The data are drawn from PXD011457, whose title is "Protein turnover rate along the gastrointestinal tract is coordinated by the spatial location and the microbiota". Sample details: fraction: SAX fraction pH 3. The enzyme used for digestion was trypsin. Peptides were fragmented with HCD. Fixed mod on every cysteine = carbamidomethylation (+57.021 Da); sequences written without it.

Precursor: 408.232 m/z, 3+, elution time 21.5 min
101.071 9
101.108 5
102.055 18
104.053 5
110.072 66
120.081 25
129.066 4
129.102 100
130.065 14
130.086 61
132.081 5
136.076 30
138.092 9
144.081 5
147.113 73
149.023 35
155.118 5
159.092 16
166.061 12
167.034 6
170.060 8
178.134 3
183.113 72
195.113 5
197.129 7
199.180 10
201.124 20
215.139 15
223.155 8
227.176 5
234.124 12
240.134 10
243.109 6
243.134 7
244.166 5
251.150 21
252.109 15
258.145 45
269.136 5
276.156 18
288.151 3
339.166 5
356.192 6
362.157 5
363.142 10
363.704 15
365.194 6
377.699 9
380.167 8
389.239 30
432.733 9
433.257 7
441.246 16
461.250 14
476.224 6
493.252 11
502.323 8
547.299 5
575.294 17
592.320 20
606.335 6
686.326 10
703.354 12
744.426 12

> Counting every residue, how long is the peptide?
Its length is 10 residues.

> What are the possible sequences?
#1 EVIHNQLLEK, very strong

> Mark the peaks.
[(101.071, "immonium Q"), (101.108, "immonium K"), (102.055, "a1"), (110.072, "immonium H"), (129.102, "y1-H2O"), (130.086, "y1-NH3"), (147.113, "y1"), (199.180, "internal-LL-CO"), (201.124, "a2"), (215.139, "internal-LE-CO"), (223.155, "internal-IH-CO"), (227.176, "internal-LL"), (240.134, "b4²⁺"), (243.109, "internal-NQ"), (243.134, "internal-LE"), (251.150, "internal-IH"), (252.109, "internal-HN"), (258.145, "y2-H2O"), (276.156, "y2"), (288.151, "b5-H2O²⁺"), (356.192, "internal-NQL"), (365.194, "internal-IHN"), (380.167, "internal-HNQ"), (389.239, "y3"), (432.733, "y7-NH3²⁺"), (441.246, "y7²⁺"), (461.250, "b4-H2O"), (493.252, "internal-IHNQ"), (502.323, "y4"), (575.294, "b5-H2O"), (703.354, "b6-H2O"), (744.426, "y6")]

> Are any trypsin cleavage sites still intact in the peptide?
There are none.

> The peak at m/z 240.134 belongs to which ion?
The m/z 240.134 peak is b4²⁺, meaning the first 4 residues (EVIH), charge 2+.

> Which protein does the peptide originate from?
Prefoldin subunit 1 (Pfdn1, Q9CWM4), residues 74 to 83.